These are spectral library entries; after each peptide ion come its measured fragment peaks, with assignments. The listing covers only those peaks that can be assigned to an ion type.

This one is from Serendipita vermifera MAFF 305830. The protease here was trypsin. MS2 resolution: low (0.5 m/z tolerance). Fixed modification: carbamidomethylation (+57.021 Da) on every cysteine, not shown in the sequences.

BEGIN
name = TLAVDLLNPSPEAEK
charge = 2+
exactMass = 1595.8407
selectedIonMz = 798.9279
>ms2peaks
276.14 [4] [y2],
573.38 [11] [y5],
595.35 [17] [b6-H2O],
613.50 [9] [b6],
660.39 [38] [y6],
726.34 [13] [b7],
757.39 [100] [y7],
822.47 [21] [b8-H2O],
823.52 [41] [b8-NH3],
840.54 [7] [b8],
871.35 [97] [y8],
872.41 [45] [y8 isotope],
984.68 [15] [y9],
985.68 [9] [y9 isotope],
1024.66 [4] [b10],
1212.53 [23] [y11],
1450.62 [5] [b14]
END
Conf.: almost certain, 99%

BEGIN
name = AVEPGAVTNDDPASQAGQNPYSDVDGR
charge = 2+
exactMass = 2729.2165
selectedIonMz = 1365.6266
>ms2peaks
624.47 [15] [b7],
648.29 [5] [y6],
707.50 [6] [b8-H2O],
839.50 [8] [b9],
908.45 [47] [y8],
909.41 [13] [y8 isotope],
937.40 [6] [b10-NH3],
1022.31 [53] [y9],
1069.42 [17] [b11],
1070.56 [6] [b11 isotope],
1207.38 [85] [y11],
1208.36 [61] [y11 isotope],
1215.98 [100] [y24++],
1220.66 [19] [b13-NH3],
1278.46 [24] [y12],
1279.57 [9] [y12 isotope],
1280.84 [23] [y25++],
1389.67 [7] [y13-NH3],
1452.52 [8] [b15],
1505.83 [15] [b16-H2O],
1506.79 [8] [b16-H2O isotope],
1643.67 [6] [y16-H2O],
1661.71 [70] [y16],
1662.78 [45] [y16 isotope],
1708.63 [22] [b18],
1776.79 [25] [y17],
1777.77 [11] [y17 isotope],
1804.69 [4] [b19-H2O],
1822.81 [14] [b19],
1823.78 [10] [b19 isotope],
1891.93 [11] [y18 or a20]
END
Conf.: almost certain, 99%

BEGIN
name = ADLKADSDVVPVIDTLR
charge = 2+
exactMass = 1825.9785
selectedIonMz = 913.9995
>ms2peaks
389.36 [26] [y3],
499.33 [6] [b5],
504.26 [9] [y4],
764.60 [47] [y14++],
795.55 [7] [y7-H2O],
813.53 [81] [y7],
821.18 [100] [y15++],
996.51 [10] [b10-H2O],
1011.61 [21] [y9],
1012.52 [11] [y9 isotope],
1126.79 [12] [y10],
1213.79 [26] [y11],
1214.68 [9] [y11 isotope],
1328.72 [17] [y12],
1399.75 [49] [y13],
1400.71 [12] [y13 isotope]
END
Conf.: almost certain, 99%

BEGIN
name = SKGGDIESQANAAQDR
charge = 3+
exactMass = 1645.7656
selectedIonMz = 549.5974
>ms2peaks
216.21 [9] [b2],
290.30 [15] [y2],
387.94 [9] [b8++],
401.27 [5] [y3-NH3],
418.30 [72] [y3],
419.32 [9] [y3 isotope],
478.42 [36] [b10-H2O++],
480.99 [36] [y9++],
487.59 [44] [b10++],
489.39 [100] [y4],
490.37 [23] [y4 isotope],
558.32 [10] [b6],
560.15 [30] [y5],
580.15 [62] [b12++],
615.59 [24] [b13++],
657.32 [14] [y6-NH3],
658.34 [6] [y6-NH3 isotope],
674.46 [71] [y6],
675.47 [27] [y6 isotope],
687.38 [44] [b7],
688.54 [11] [b7 isotope],
745.41 [34] [y7],
902.48 [8] [b9],
973.53 [17] [b10]
END
Conf.: almost certain, 99%

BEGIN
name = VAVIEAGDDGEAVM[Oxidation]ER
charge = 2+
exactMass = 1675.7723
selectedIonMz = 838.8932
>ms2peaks
383.23 [15] [b4],
451.36 [87] [y3],
583.43 [36] [b6 or y11++],
621.34 [78] [y5],
733.29 [15] [y6-NH3],
737.43 [27] [b8-H2O],
807.11 [65] [y7],
870.29 [18] [b9],
922.39 [51] [y8],
1056.36 [69] [b11],
1094.37 [100] [y10],
1208.68 [17] [b13-H2O],
1226.54 [57] [b13],
1227.73 [19] [b13 isotope],
1294.58 [40] [y12]
END
Conf.: almost certain, 99%

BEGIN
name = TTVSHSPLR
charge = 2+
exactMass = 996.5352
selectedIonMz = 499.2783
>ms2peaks
185.19 [2] [b2-H2O],
305.42 [22] [y5++],
349.04 [11] [y6++],
385.39 [14] [y3],
448.81 [15] [y8++],
454.36 [7] [y4-H2O],
472.50 [29] [y4],
473.31 [7] [y4 isotope],
490.42 [100] [precursor-H2O++],
526.44 [5] [b5],
591.46 [2] [y5-H2O],
609.30 [25] [y5],
613.42 [9] [b6],
696.46 [25] [y6],
697.44 [7] [y6 isotope],
795.37 [10] [y7],
796.51 [4] [y7 isotope],
823.54 [3] [b8]
END
Conf.: almost certain, 99%